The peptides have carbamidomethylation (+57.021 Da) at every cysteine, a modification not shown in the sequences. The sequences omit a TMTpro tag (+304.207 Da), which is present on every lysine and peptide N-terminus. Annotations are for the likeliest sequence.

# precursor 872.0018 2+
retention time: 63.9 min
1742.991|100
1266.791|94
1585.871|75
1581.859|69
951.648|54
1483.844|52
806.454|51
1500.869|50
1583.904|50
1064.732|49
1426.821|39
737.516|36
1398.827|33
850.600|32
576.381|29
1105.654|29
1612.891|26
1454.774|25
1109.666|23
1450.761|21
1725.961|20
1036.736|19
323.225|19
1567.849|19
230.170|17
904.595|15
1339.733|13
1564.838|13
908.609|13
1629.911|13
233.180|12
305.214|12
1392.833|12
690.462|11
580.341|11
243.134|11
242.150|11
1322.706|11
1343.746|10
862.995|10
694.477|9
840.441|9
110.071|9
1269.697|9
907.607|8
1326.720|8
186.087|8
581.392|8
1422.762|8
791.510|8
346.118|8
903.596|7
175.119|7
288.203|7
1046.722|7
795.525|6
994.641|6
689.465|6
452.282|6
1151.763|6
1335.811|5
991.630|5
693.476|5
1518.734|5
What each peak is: {"737.516": "b1", "850.600": "b2", "951.648": "b3", "1064.732": "b4", "1151.763": "b5", "576.381": "b5^2", "1266.791": "b6", "1426.821": "b7", "1483.844": "b8", "806.454": "b9^2", "242.150": "y2-18", "243.134": "y2-17", "1046.722": "b4-18", "1036.736": "a4", "1398.827": "a7", "862.995": "precursor-18^2", "1742.991": "precursor", "346.118": "CGQ internal", "305.214": "intact tag"}
Putative IDs:
1) KITISDCGQL [firm]
Calculated mass: 1741.9894 Da
Intensity explained: 47%
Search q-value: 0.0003
Neutral mass: 1741.989 Da

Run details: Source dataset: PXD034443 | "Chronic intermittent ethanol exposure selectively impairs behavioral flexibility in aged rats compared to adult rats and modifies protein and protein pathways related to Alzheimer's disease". Sampled organism(s): Rattus norvegicus. Sample conditions: material: hippocampus; time: aged (70 weeks old at start); tmt mix: ethanol gavage and water gavage rats; fraction: 15. The proteins underwent trypsin digestion. Mass spectrometer: Q Exactive HF.